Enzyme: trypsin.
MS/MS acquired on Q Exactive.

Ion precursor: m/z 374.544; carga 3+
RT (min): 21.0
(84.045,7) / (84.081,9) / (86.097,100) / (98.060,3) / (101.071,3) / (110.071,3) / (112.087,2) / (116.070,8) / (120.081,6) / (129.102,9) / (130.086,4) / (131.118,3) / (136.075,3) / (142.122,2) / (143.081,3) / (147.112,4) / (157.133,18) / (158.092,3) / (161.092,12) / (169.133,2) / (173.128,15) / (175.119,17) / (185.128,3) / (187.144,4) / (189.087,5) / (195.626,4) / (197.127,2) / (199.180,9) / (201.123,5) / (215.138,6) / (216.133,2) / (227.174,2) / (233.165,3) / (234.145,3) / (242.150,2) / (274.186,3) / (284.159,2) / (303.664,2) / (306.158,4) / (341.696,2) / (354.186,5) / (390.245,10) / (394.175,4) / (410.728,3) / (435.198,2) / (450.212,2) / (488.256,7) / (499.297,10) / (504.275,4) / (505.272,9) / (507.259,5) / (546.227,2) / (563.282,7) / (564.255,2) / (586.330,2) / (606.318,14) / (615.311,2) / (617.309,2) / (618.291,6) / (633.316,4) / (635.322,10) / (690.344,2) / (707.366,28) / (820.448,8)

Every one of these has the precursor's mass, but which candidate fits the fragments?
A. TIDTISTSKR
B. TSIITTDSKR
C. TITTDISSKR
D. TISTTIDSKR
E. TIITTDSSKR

The answer is TSIITTDSKR, option B. Matches (b and y ions) = 4 for A, 11 for B, 4 for C, 8 for D and 4 for E.

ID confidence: secure, 99%
Labelled peaks: 84.081 imm(K-NH3) | 86.097 imm(L/I) | 112.087 imm(R-NH3) | 158.092 y1-NH3 | 161.092 a2 | 173.128 internal-SI-CO | 175.119 y1 | 187.144 internal-IT-CO | 189.087 b2 | 195.626 y3^2 | 197.127 internal-IT-H2O | 199.180 internal-II-CO | 201.123 internal-SI | 215.138 internal-IT | 216.133 internal-SK | 227.174 internal-II | 284.159 b3-H2O | 303.664 y5^2 | 354.186 y6^2 | 390.245 y3 | 410.728 y7^2 | 505.272 y4 | 606.318 y5 | 690.344 y6-NH3 | 707.366 y6 | 820.448 y7